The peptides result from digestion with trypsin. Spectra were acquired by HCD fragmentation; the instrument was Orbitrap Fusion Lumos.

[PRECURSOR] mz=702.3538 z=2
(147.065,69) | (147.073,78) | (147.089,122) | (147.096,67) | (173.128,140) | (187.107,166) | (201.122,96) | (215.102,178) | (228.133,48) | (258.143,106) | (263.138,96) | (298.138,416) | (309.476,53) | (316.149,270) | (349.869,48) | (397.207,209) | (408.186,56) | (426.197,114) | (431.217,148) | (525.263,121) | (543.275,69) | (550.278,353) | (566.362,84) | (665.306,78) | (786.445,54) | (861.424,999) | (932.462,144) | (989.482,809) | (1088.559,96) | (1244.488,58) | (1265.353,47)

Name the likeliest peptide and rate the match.
DVTVGAPVDMRPF, almost certain

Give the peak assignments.
y2: 263.138
y4: 550.278
y5: 665.306
y7: 861.424
y7²⁺: 431.217
y8: 932.462
y9: 989.482
y10: 1088.559
b2: 215.102
b3: 316.149
b6: 543.275
b3-H2O: 298.138
b4-H2O: 397.207
b6-H2O: 525.263
a2: 187.107
VT-CO internal: 173.128
VT internal: 201.122
VGA internal: 228.133
TVG internal: 258.143

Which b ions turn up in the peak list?
b2, b3 and b6.

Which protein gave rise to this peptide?
Fatty acid synthase (MSMEI_4637, I7GCU8), residues 1227 to 1239.